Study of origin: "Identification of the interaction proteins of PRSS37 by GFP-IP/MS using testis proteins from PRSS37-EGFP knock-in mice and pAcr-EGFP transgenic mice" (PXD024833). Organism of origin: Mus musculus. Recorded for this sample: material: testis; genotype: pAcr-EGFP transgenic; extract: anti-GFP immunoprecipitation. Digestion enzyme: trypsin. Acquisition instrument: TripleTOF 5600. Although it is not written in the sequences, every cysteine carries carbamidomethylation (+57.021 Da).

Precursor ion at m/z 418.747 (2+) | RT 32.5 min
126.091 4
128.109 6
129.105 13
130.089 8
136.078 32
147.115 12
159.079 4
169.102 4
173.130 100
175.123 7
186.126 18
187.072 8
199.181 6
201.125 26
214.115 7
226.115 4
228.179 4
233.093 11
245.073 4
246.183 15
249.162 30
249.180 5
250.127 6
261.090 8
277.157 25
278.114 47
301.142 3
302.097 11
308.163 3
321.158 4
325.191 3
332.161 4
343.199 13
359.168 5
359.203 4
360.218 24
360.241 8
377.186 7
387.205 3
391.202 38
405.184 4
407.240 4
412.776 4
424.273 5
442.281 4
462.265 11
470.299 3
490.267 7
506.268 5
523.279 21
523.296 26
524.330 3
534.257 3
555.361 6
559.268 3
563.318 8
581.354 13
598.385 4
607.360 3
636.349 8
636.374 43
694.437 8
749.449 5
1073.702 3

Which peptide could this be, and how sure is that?
SLLYNVK, secure

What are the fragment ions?
147.115 (y1), 246.183 (y2), 360.218 (y3), 523.296 (y4), 636.374 (y5), 749.449 (y6), 201.125 (b2), 129.105 (y1-H2O), 130.089 (y1-NH3), 343.199 (y3-NH3), 506.268 (y4-NH3), 173.130 (a2), 249.162 (internal-LY-CO), 277.157 (internal-LY), 278.114 (internal-YN), 377.186 (internal-YNV), 391.202 (internal-LYN), 490.267 (internal-LYNV), 136.078 (Imm-Y)

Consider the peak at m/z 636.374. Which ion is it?
Ion: y5. m/z: 636.374. Corresponds to the last 5 residues (LYNVK), charge 1+.